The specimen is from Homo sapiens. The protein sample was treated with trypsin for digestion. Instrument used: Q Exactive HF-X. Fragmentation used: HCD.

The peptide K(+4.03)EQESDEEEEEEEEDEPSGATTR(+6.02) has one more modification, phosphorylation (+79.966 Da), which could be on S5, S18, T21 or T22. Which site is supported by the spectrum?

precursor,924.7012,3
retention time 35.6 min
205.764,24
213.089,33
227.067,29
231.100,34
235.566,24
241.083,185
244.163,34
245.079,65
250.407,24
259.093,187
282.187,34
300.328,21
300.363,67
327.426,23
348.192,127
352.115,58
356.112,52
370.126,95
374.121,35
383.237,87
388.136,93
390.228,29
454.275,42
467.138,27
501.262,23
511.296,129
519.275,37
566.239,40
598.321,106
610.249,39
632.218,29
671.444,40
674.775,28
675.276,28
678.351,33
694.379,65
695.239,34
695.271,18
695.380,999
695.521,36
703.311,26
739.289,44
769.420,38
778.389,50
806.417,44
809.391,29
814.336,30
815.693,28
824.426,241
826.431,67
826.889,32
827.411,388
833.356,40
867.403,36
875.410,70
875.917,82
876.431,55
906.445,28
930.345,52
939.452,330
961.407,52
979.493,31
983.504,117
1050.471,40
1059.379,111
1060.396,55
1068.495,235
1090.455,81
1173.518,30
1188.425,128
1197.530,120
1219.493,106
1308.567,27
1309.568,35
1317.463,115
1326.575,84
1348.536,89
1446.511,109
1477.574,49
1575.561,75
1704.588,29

Putting the modification on S5 matches y7 at 695.380, y8 at 824.426 and y9 at 939.452; putting it on S18 does not. Judged by y7 at 695.380, y8 at 824.426 and y9 at 939.452, the fit is to S5 and not to T21. When tested against y7 at 695.380, y8 at 824.426 and y9 at 939.452, the placement at S5 holds and the placement at T22 does not. The peptide is K(+4.03)EQES(+79.97)DEEEEEEEEDEPSGATTR(+6.02), with the modification on S5.

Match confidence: 99%
Ion assignments:
y7	695.380
y9	939.452
y8	824.426
y10	1068.495
int. EE	259.093
int. EE-H2O	241.083
y5	511.296
b9	1188.425
y7 2+	348.192
y11	1197.530
b10	1317.463
b8	1059.379
b11	1446.511
b10-H3PO4	1219.493
y6	598.321
int. EEE-H2O	370.126
int. EEE	388.136
b11-H3PO4	1348.536
y3	383.237
y12	1326.575
b9-H3PO4	1090.455
b12	1575.561
int. DE	245.079
b7	930.345
b8-H3PO4	961.407
int. DEE-H2O	356.112
b12-H3PO4	1477.574
b12-H3PO4 2+	739.289
y8-H2O	806.417
y4	454.275
y10-H2O	1050.471
b10-H3PO4 2+	610.249
b4	519.275
y12-NH3	1309.568
int. DEE	374.121
y2	282.187
int. EE-CO	231.100
b2-H2O	244.163
y7-NH3	678.351
int. DE-H2O	227.067
b13	1704.588
b3	390.228
b11-H3PO4 2+ M+1	675.276
b11-H3PO4 2+	674.775
y12-H2O	1308.567
b6-H3PO4	703.311
b4-H2O	501.262